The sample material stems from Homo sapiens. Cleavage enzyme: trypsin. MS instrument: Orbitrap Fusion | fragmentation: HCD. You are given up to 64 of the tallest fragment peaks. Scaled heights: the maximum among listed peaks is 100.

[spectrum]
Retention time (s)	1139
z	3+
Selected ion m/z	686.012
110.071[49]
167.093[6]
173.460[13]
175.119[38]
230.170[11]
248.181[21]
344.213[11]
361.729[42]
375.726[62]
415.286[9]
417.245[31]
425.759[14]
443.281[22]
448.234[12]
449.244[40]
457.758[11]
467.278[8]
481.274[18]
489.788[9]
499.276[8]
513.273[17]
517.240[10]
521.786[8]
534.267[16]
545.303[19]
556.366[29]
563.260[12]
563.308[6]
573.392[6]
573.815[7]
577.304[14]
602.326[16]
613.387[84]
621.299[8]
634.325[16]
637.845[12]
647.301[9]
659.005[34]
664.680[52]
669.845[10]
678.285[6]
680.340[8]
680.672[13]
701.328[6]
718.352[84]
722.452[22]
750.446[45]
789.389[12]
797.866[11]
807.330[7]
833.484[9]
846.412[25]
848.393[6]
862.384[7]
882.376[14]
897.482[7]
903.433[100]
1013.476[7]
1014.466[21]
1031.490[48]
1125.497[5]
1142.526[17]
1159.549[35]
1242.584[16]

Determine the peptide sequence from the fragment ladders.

Precursor: m/z 686.012; charge: 3+; neutral mass: 2055.014 Da.

With water plus a proton (19.018) as the starting point, the y ladder from the C-terminus reads:
y1 175.119: +156.101 = R
y 534.267: +359.148 = a gap, not read here
y 621.299: +87.032 = S
y 718.352: +97.053 = P
y 789.389: +71.037 = A
y 846.412: +57.023 = G
y 903.433: +57.021 = G
y 1031.490: +128.057 = Q
y 1159.549: +128.059 = Q
The last y ion falls 896.47 short of MH+, which corresponds to a gap, not read here

b ladder from the N-terminus, baseline proton = 1.007:
b1 344.213: +343.206 = N with the terminal +229.16
b2 443.281: +99.068 = V
b3 556.366: +113.085 = L/I
b4 613.387: +57.021 = G
b5 750.446: +137.059 = H
b6 897.482: +147.036 = M(+15.99)

These steps get as far as [+229.1629]-NVLGHM[+15.9949]QQGGAPS[gap 359.148]R, leaving the gaps open. I and L are not distinguished.

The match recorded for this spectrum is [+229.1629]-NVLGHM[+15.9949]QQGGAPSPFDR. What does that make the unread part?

359.148 = PFD (calculated 359.148)
Its calculated mass is 2055.016 Da, and the precursor gives 2055.014.

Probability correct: 0.99
Identified fragments: 903.433 y9, 613.387 b4, 718.352 y6, 375.726 b5^2, 664.680 parent-CH4SO^3, 110.071 imm H, 1031.490 y10, 750.446 b5, 449.244 b6^2, 175.119 y1, 1159.549 y11, 556.366 b3, 846.412 y8, 443.281 b2, 722.452 a5, 1014.466 y10-NH3, 1142.526 y11-NH3, 513.273 b7^2, 534.267 y4, 634.325 b10^2, 1242.584 y12-CH4SO, 577.304 b8^2, 680.672 parent-NH3^3 M+1, 789.389 y7, 230.170 cleaved tag, 344.213 b1, 669.845 b11^2, 517.240 y4-NH3, 415.286 a2, 833.484 b6-CH4SO, 680.340 parent-NH3^3, 621.299 y5, 1013.476 y10-H2O, 897.482 b6, 848.393 y16-NH3^2, 701.328 y6-NH3